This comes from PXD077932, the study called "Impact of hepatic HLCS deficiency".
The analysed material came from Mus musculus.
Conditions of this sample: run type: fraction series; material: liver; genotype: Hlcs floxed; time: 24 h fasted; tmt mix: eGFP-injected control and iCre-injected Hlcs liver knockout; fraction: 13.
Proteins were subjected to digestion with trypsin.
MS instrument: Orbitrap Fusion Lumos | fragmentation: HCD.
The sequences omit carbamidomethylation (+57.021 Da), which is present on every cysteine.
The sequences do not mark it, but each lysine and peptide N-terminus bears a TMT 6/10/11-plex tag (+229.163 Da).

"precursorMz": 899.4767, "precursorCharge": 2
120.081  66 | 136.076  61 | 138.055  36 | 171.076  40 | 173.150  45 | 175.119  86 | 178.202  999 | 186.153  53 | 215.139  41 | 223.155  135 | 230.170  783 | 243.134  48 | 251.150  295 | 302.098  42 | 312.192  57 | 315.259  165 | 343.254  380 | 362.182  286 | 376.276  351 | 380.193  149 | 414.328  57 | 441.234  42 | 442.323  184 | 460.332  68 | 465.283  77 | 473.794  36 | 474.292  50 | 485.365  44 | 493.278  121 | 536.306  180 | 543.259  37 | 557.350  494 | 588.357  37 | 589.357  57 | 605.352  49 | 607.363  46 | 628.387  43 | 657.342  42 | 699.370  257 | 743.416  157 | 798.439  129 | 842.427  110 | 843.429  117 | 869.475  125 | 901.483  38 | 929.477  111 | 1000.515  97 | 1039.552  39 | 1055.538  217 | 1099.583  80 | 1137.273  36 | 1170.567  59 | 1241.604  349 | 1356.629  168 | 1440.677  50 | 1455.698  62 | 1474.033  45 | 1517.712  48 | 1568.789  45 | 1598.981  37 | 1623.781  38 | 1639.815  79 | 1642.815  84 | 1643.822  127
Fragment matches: y1 (376.276) | y2 (536.306) | y3 (699.370) | y4 (798.439) | y5 (869.475) | y7 (1055.538) | y8 (1170.567) | y9 (1241.604) | y10 (1356.629) | y11 (1455.698) | b1 (343.254) | b2 (442.323) | b3 (557.350) | b4 (628.387) | b5 (743.416) | b7 (929.477) | b8 (1000.515) | b9 (1099.583) | a1 (315.259) | a2 (414.328) | a7 (901.483) | int N[Deamidated]AD (302.098) | immonium Y (136.076) | whole tag (230.170)
Candidates:
1. LVN[Deamidated]ADGEAVYCK, 99%
Theoretical neutral mass: 1796.9384 Da
Error: +0.2 ppm
Matched intensity: 54%
Cleavages seen: 10 of 11
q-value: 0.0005
Protein: Catalase (Cat, P24270)
Organism: Mus musculus
Precursor neutral mass: 1796.939 Da
Order not shown by the fragments: G6-E7